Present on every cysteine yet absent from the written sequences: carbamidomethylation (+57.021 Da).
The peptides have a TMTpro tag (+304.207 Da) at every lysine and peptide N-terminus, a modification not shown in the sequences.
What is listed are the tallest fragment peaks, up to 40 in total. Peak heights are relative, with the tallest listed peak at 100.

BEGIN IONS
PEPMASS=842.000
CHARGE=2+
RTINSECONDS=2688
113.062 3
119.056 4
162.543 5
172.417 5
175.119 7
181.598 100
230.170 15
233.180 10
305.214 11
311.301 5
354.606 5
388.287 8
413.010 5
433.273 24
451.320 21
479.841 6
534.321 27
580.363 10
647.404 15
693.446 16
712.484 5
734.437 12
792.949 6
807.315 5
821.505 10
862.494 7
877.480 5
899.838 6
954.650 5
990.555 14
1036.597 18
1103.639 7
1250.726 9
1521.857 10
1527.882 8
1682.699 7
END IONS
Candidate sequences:
* QTISQGAIEK (99%)
Mods: only the fixed ones
Elemental formula: C61[13C]14H129N15[15N]4O23
Theoretical neutral mass: 1681.9860 Da
Bonds covered: 8 of 9
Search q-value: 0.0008
From protein: Carbamoyl-phosphate synthase [ammonia], mitochondrial (Cps1, Q8C196)
Organism: Mus musculus
Observed mass: 1681.985 Da
Fragment ions: 305.214 -> tag ion; 433.273 -> b1; 451.320 -> y1; 534.321 -> b2; 580.363 -> y2; 647.404 -> b3; 693.446 -> y3; 734.437 -> b4; 821.505 -> y5; 862.494 -> b5; 990.555 -> b7; 1036.597 -> y7; 1103.639 -> b8; 1250.726 -> y9

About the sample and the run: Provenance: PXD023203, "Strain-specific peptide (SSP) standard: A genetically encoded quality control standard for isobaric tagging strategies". Sample origin: Mus musculus. Protein cleavage by trypsin. Measured on Orbitrap Eclipse (HCD).